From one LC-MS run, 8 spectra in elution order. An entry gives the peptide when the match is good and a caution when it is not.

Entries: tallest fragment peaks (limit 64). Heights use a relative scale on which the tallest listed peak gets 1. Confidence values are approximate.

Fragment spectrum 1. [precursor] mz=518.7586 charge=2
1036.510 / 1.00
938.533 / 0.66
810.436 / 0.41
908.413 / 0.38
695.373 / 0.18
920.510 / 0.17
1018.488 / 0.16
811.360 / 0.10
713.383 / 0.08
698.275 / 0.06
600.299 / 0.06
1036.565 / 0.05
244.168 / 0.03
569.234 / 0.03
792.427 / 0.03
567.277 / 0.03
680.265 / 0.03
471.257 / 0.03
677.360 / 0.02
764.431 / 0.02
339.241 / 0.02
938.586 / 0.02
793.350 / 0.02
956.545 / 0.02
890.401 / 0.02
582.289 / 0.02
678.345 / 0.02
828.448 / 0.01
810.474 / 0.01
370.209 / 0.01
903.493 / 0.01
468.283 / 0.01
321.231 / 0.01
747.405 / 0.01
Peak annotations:
y2 244.168
y5 569.234
y6 698.275
y7 811.360
y8 908.413
b3 339.241
b4 468.283
b7 793.350
b8 890.401
y4-H3PO4 370.209
y5-H3PO4 471.257
y6-H3PO4 600.299
y6-H2O 680.265
y7-H3PO4 713.383
y8-H3PO4 810.436
b3-H2O 321.231
b7-H3PO4 695.373
b8-H3PO4 792.427
precursor 1036.510
Hits:
#1 KPIETGS[Phospho]PK (prob. 70%)
#2 KPIET[Phospho]GSPK (prob. 25%)
The peaks do not settle the modification site.
Protein match: Serine/arginine-rich splicing factor 11 (SRSF11, Q05519)
Position in protein: 443-451

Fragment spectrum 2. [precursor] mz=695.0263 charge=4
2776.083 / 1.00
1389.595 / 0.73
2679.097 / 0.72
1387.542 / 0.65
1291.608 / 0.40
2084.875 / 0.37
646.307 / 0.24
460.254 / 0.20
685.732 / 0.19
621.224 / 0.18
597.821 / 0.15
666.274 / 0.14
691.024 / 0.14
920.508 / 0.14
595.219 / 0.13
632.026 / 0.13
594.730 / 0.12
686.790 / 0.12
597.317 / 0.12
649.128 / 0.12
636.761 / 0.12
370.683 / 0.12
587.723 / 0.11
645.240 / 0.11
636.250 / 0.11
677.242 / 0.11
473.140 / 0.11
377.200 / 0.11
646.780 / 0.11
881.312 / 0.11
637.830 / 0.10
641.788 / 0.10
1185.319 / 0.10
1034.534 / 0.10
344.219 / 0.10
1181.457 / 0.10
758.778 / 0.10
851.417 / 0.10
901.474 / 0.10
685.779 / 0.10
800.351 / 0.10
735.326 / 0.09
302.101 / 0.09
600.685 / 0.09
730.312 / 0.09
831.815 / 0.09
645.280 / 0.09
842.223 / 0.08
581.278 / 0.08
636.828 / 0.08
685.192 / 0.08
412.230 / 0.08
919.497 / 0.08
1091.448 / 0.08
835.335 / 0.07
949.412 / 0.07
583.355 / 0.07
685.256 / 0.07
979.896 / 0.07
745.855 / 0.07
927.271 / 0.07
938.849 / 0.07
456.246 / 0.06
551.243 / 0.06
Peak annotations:
y8 919.497
y8^2+ 460.254
y9 1034.534
y12^2+ 730.312
b11^2+ 595.219
y17-H2O^2+ 979.896
b6-H3PO4 646.307
b11-H3PO4 1091.448
b14-H3PO4^2+ 758.778
Hits:
#1 DRPHAS[Phospho]GTDGDES[Phospho]EEDPPEHKPSK (prob. 55%)
#2 DRPHASGT[Phospho]DGDES[Phospho]EEDPPEHKPSK (prob. 35%)
The peaks do not settle the modification site.
Protein match: Trimethylguanosine synthase (TGS1, Q96RS0)
Position in protein: 400-423

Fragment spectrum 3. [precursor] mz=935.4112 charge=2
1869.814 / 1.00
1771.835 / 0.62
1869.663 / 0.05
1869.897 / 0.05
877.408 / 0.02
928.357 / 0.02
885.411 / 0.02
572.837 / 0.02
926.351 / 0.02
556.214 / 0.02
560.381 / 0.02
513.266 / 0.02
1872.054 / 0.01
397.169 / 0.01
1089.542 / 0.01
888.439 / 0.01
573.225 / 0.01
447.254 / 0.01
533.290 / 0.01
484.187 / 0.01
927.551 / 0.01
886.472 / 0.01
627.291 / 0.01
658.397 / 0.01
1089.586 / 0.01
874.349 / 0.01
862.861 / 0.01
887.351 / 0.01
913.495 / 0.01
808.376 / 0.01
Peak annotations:
y4 447.254
y10 1089.542
y8-NH3 888.439
precursor 1869.814
Hits:
#1 [Acetyl]-S[Phospho]DQEAKPSTEDLGDKK (prob. 40%)
#2 [Acetyl]-SDQEAKPS[Phospho]TEDLGDKK (prob. 15%)
#3 [Acetyl]-SDQEAKPST[Phospho]EDLGDKK (prob. 5%)
The peaks do not settle the modification site.

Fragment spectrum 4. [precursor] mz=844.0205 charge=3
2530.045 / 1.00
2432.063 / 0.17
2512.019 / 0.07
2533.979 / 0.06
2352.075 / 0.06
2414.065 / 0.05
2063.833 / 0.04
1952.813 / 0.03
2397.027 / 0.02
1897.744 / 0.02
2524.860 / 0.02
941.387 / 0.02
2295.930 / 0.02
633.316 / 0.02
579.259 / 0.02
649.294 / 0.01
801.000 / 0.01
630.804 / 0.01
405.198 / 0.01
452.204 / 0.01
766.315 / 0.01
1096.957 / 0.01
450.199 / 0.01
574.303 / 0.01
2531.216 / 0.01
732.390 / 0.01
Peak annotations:
y3 405.198
y5 633.316
y6 732.390
y16^2+ 941.387
y17 1952.813
y20 2295.930
b4 450.199
b6 649.294
b10^2+ 579.259
b17 1897.744
y18-NH3 2063.833
b12-H3PO4^2+ 630.804
precursor 2530.045
Hits:
#1 FSSQQAAT[Phospho]KQSNASS[Phospho]DVEVEEK (prob. 30%)
#2 FSSQQAAT[Phospho]KQSNAS[Phospho]SDVEVEEK (prob. 30%)
#3 FSSQQAATKQS[Phospho]NASS[Phospho]DVEVEEK (prob. 15%)
#4 FSSQQAATKQS[Phospho]NAS[Phospho]SDVEVEEK (prob. 10%)
The peaks do not settle the modification site.
Protein match: PC4 and SFRS1-interacting protein (PSIP1, O75475)
Position in protein: 92-113

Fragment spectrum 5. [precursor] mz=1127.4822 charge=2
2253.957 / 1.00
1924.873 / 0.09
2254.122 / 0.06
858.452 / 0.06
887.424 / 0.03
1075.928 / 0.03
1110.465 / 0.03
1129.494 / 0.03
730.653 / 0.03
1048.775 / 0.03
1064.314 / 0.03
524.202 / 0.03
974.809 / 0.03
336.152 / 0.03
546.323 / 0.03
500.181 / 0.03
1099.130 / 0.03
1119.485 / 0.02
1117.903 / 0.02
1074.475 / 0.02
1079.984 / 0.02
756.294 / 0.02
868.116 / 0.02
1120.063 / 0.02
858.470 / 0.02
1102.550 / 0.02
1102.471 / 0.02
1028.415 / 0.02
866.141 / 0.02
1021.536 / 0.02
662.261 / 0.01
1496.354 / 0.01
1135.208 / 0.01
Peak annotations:
y5 546.323
y8 858.470
y9 1021.536
b7 662.261
y17-H3PO4 1924.873
precursor 2253.957
Hits:
#1 GSSSVDEES[Phospho]FQYPSQQATVK (prob. 80%)

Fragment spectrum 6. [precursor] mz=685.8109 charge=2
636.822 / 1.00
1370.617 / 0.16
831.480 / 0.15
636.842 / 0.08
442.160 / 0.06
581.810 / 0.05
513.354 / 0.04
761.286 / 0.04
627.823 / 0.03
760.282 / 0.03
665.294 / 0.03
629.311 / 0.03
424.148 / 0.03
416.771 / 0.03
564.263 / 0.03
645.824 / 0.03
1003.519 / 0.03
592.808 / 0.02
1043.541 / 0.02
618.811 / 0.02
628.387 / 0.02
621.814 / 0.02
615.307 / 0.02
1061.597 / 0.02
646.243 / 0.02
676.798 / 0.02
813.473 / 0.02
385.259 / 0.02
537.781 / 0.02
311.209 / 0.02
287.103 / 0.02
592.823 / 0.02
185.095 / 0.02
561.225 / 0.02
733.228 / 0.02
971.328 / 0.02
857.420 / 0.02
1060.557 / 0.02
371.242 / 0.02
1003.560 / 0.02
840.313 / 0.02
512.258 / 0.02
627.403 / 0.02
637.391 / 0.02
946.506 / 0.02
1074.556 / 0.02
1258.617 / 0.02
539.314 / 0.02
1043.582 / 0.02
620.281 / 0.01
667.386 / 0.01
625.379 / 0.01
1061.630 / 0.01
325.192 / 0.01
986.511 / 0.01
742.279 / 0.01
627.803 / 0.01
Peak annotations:
y4 513.354
y5 627.403
y7 831.480
y8 946.506
y9 1003.519
y10 1060.557
y6-NH3 667.386
y9-NH3 986.511
y10-NH3 1043.541
b5-H3PO4 442.160
b7-H3PO4 646.243
b8-H3PO4 760.282
precursor-H3PO4^2+ 636.822
precursor-H2O^2+ 676.798
precursor 1370.617
Hits:
#1 [Acetyl]-S[Phospho]TGGDFGNPLRK (prob. 90%)
#2 [Acetyl]-ST[Phospho]GGDFGNPLRK (prob. 10%)
The peaks do not settle the modification site.
Cleavages seen: 6 of 11
Protein match: Ras-related protein Rab-6A (RAB6A, P20340)
Position in protein: 2-13

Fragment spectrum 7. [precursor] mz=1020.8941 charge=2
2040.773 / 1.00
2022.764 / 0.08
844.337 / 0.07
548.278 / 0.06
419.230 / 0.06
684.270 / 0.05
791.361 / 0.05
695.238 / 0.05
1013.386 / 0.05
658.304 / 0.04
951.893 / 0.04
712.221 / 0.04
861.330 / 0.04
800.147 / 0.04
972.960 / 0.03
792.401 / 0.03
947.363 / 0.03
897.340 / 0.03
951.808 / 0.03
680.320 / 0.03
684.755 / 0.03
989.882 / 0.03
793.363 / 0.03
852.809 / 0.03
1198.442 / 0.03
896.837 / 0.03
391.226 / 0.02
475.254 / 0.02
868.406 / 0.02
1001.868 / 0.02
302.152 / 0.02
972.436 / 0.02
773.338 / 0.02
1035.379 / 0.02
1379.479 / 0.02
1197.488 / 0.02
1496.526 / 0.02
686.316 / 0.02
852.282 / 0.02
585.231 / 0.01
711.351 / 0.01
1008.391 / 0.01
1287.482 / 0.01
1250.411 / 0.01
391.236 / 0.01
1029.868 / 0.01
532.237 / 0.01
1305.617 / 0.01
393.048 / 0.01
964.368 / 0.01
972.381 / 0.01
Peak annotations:
y4 585.231
y6 844.337
y12^2+ 861.330
y13^2+ 896.837
y14^2+ 947.363
b4 419.230
b5 548.278
b7 791.361
y12-NH3^2+ 852.809
b3-H2O 302.152
a4 391.236
precursor 2040.773
y13^2+ isotope 897.340
Hits:
#1 FTAVEDQYY[Phospho]C[Carbamidomethyl]VDC[Carbamidomethyl]YK (prob. 65%)
#2 FTAVEDQY[Phospho]YC[Carbamidomethyl]VDC[Carbamidomethyl]YK (prob. 35%)
The peaks do not settle the modification site.
Protein match: Four and a half LIM domains protein 1 (FHL1, Q13642)
Position in protein: 200-214

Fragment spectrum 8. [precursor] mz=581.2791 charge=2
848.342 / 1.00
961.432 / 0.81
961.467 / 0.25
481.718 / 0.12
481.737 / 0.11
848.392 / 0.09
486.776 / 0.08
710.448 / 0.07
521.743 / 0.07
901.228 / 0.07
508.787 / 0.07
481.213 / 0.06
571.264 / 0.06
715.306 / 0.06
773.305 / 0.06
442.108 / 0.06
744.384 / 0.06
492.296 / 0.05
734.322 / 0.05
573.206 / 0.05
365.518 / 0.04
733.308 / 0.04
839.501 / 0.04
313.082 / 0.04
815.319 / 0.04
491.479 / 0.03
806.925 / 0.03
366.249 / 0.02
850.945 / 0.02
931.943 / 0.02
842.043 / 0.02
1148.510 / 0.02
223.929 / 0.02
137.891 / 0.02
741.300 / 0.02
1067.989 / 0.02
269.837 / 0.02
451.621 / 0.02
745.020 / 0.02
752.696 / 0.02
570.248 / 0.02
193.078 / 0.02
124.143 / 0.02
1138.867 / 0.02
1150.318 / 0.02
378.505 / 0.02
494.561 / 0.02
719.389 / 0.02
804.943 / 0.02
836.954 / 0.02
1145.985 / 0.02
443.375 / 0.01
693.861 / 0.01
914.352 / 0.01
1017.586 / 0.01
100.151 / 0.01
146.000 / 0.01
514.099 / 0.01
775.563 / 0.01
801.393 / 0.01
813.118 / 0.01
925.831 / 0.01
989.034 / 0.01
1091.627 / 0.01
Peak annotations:
y5 733.308
y6 848.342
y7 961.432
y7^2+ 481.213
b6 773.305
y5-H2O 715.306
Hits:
#1 SIIDY[Phospho]TLEK (prob. 90%)
Cleavages seen: 4 of 8
Protein match: Zinc finger E-box-binding homeobox 2 (ZEB2, O60315)
Position in protein: 524-532

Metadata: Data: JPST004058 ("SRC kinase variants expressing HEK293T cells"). The sample under study is from Homo sapiens. Conditions of this sample: strain: HEK293T; material: cell lysate; extract: TiO2 phosphopeptide enrichment. The digest was prepared with trypsin.